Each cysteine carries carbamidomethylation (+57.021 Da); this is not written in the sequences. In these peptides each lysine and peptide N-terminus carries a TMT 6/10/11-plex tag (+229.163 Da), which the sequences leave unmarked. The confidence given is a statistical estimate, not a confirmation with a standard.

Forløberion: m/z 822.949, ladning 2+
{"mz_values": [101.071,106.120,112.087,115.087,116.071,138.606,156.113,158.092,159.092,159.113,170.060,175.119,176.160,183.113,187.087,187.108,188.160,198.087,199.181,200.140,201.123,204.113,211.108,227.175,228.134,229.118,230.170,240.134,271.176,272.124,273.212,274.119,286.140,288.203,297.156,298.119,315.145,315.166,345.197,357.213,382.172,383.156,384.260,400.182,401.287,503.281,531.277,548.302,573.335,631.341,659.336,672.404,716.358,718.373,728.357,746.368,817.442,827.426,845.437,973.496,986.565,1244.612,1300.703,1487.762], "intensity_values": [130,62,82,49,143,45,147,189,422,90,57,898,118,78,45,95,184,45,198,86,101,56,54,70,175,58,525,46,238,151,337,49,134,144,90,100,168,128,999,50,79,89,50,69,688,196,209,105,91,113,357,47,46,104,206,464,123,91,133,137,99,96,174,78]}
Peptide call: DWQSVQVGDIIR (prob. 0.99)
Formula: C70[13C]4H118N19[15N]O22
Bonds covered: 10 of 11
Protein match: rRNA biogenesis protein RRP5 (Rrp5, Q9VC94)
Residues whose order the peaks leave open: G8-D9
Fragment assignments: {"101.071": "imm. Q", "112.087": "imm. R-NH3", "158.092": "y(1)-NH3", "159.092": "imm. W", "159.113": "int(SV-CO)", "175.119": "y(1)", "187.108": "int(SV)", "199.181": "int(II-CO)", "200.140": "int(VQ-CO)", "201.123": "int(DI-CO)", "227.175": "int(II)", "228.134": "int(VQ)", "229.118": "int(DI)", "230.170": "cleaved tag", "271.176": "y(2)-NH3", "272.124": "int(VGD)", "286.140": "int(GDI)", "288.203": "y(2)", "297.156": "int(QSV-H2O)", "315.145": "int(WQ)", "315.166": "int(QSV)", "345.197": "b(1)", "384.260": "y(3)-NH3", "400.182": "int(QVGD)", "401.287": "y(3)", "503.281": "a(2)", "531.277": "b(2)", "573.335": "y(5)", "631.341": "a(3)", "659.336": "b(3)", "672.404": "y(6)", "718.373": "a(4)", "728.357": "b(4)-H2O", "746.368": "b(4)", "817.442": "a(5)", "827.426": "b(5)-H2O", "845.437": "b(5)", "973.496": "b(6)", "986.565": "y(9)", "1244.612": "b(9)", "1300.703": "y(11)"}

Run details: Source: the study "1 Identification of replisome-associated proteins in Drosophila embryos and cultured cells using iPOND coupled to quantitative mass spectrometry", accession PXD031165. The biological material was derived from Drosophila melanogaster. EdU pulse (about 10 min) or thymidine chase (30 min), formaldehyde fixation, click biotinylation, streptavidin capture; trypsin digestion, TMT10plex labelling, MudPIT LC-MS/MS on Exploris 480 (embryos) or Q Exactive HF (S2 cells), Proteome Discoverer search results. Conditions of this sample: material: whole embryos; time: 3-5 h after egg laying (post-MZT); extract: iPOND streptavidin pull-down of EdU-labelled nascent chromatin; multiplexed conditions: EdU pulse and thymidine chase replicates. Proteins were proteolysed with trypsin. Fragment ions were generated by HCD.